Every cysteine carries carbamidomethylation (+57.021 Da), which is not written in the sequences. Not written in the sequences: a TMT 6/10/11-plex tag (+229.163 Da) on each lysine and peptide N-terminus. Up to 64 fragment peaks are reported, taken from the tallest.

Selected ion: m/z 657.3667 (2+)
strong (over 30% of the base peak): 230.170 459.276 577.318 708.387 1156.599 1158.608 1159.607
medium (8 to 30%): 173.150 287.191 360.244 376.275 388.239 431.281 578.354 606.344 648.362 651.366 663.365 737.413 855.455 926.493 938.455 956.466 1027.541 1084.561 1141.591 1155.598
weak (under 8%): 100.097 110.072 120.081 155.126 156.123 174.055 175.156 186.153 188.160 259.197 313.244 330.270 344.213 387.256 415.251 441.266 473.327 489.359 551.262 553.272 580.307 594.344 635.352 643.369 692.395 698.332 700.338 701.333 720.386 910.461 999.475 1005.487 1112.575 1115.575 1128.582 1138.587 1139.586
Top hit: GTAFGGW[+31.9898]K
P(correct): 0.90
Lower-ranked matches: -
Precursor error: +0.5 ppm
Share of listed intensity explained: 55%
Bond coverage: 7 of 7
Identified fragments:
y_1: 376.275
y_2: 594.344
y_3: 651.366
y_4: 708.387
y_5: 855.455
y_6: 926.493
y_7: 1027.541
b_1: 287.191
b_2: 388.239
b_3: 459.276
b_4: 606.344
b_5: 663.365
b_6: 720.386
b_7: 938.455
y_2-NH3: 577.318
b_3-H2O: 441.266
a_1: 259.197
a_2: 360.244
a_3: 431.281
a_6: 692.395
a_7: 910.461
parent-H2O++: 648.362
imm(F): 120.081
whole tag: 230.170

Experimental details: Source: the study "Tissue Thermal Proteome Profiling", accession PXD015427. This sample is of Rattus norvegicus origin. Cleaved with trypsin. The instrument in this experiment was Q Exactive; ions were fragmented by HCD.